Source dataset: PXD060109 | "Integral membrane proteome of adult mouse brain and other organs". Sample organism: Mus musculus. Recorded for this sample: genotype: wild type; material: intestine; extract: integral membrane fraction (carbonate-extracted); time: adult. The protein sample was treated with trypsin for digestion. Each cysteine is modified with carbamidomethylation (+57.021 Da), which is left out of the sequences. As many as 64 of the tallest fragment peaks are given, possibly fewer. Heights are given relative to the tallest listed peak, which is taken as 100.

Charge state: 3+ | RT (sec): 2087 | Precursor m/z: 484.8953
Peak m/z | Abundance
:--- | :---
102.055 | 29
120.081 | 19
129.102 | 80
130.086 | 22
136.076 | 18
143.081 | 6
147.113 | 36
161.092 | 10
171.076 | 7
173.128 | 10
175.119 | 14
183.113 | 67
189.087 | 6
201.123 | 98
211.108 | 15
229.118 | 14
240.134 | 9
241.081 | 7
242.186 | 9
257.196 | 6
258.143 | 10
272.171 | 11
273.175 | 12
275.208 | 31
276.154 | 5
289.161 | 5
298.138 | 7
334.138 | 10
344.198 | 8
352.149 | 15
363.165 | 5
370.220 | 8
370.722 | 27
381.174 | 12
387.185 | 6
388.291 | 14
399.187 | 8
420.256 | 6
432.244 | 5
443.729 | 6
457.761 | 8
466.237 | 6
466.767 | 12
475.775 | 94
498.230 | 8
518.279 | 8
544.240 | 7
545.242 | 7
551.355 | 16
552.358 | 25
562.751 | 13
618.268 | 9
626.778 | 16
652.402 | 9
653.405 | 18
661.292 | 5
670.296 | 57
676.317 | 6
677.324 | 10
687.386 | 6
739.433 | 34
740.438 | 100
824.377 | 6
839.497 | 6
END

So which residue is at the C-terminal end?
Arginine [R].

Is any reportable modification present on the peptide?
None.

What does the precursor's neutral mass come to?
That works out to 1451.664 Da: (m/z − 1.00728) × 3.

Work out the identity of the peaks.
  102.055 immonium E
  136.076 immonium Y
  173.128 a2
  175.119 y1
  183.113 b2-H2O
  201.123 b2
  498.230 y7++
  562.751 y8++
  618.268 y9-NH3++
  626.778 y9++
  661.292 y10-H2O++
  670.296 y10++

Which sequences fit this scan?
{"LSQEEYERQDR": 0.99}
Likely co-fragmented peptide: EVSTYIKK/2 at m/z 484.28, with y1 147.113, b2 229.118, y2 275.208, y3 388.291, y4 551.355, y5 652.402, y6 739.433